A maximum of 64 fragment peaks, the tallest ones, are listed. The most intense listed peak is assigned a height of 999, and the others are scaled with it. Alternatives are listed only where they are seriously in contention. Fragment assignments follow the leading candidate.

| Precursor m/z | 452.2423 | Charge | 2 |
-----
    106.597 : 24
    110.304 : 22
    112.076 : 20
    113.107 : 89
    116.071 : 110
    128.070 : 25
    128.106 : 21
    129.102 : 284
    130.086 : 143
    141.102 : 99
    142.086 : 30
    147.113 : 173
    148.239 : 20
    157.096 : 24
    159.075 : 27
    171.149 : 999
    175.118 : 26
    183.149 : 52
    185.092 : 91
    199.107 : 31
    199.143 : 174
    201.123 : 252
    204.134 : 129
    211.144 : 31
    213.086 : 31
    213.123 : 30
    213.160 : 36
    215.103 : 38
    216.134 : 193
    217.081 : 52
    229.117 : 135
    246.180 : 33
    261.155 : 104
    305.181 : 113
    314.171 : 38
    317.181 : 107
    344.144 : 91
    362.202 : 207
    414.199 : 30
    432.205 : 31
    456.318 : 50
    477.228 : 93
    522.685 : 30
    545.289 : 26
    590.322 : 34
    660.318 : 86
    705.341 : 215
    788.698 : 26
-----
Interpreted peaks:
  147.11 y1 +K
  204.13 y2 +G
  305.18 y3 +T
  477.23 y4 +D(+57.02)
  590.32 y5 +L
  705.34 y6 +D
  199.14 b2 +VV
  314.17 b3 +D
  129.10 y1-H2O
  130.09 y1-NH3
  171.15 a2
  159.08 internal TG
  201.12 internal DL-CO
  215.10 internal VD
  229.12 internal DL
Possible identities:
#1 VVDLD(+57.02)TGK - moderate, 70%
Measured neutral mass: 902.470 Da

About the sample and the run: Proteins were cut into peptides with trypsin. Setup: Q Exactive, HCD.